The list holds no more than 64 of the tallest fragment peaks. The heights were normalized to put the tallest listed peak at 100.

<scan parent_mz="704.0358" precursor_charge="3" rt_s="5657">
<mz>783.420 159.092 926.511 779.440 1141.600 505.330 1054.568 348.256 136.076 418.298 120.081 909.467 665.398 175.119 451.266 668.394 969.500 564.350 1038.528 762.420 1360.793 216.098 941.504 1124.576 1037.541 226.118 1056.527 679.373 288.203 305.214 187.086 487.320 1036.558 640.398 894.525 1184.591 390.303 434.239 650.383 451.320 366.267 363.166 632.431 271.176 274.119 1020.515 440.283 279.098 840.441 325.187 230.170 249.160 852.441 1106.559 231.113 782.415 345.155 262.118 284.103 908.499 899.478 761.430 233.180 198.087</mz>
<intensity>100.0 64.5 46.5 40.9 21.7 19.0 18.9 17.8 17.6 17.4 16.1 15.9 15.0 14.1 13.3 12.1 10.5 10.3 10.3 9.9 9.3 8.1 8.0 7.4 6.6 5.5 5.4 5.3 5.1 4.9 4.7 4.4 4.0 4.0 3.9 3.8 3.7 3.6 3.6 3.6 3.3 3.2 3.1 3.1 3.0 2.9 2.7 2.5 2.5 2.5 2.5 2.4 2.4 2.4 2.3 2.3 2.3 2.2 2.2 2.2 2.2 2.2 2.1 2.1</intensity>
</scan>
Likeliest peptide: [+304.2071]-LSYDWSQFNTLYLR (very high)
Modified residues: a TMTpro tag on the N-terminus | Error: -0.0 ppm | Share of listed intensity explained: 84% | Cleavages seen: 13 of 13
Fragment assignments: {"imm. F": 120.081, "imm. Y": 136.076, "imm. W": 159.092, "y1": 175.119, "int SQ-18": 198.087, "int SQ": 216.098, "int FN": 262.118, "y2-17": 271.176, "int WS": 274.119, "int YD": 279.098, "y2": 288.203, "intact tag": 305.214, "int SQF-18": 345.155, "int SQF": 363.166, "a1": 390.303, "b1": 418.298, "y3-17": 434.239, "y3": 451.266, "b2-18": 487.320, "b2": 505.330, "y4": 564.350, "a3": 640.398, "b3-18": 650.383, "y5": 665.398, "b3": 668.394, "y6-18": 761.430, "y6-17": 762.420, "y6": 779.440, "b4": 783.420, "y7-18": 908.499, "y7": 926.511, "a5": 941.504, "b5": 969.500, "y8-18": 1036.558, "y8-17": 1037.541, "b6-18": 1038.528, "y8": 1054.568, "b6": 1056.527, "y9-17": 1124.576, "y9": 1141.600, "b7": 1184.591}

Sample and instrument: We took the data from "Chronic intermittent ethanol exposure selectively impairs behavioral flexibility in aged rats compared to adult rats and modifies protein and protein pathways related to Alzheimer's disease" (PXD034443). Derived from Rattus norvegicus. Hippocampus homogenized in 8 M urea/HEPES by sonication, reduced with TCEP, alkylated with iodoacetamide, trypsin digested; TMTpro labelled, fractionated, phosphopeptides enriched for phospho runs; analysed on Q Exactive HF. Experimental condition: material: hippocampus; time: aged (70 weeks old at start); tmt mix: ethanol gavage and water gavage rats; fraction: 16. Proteolysis was carried out with trypsin. Acquisition instrument: Q Exactive HF.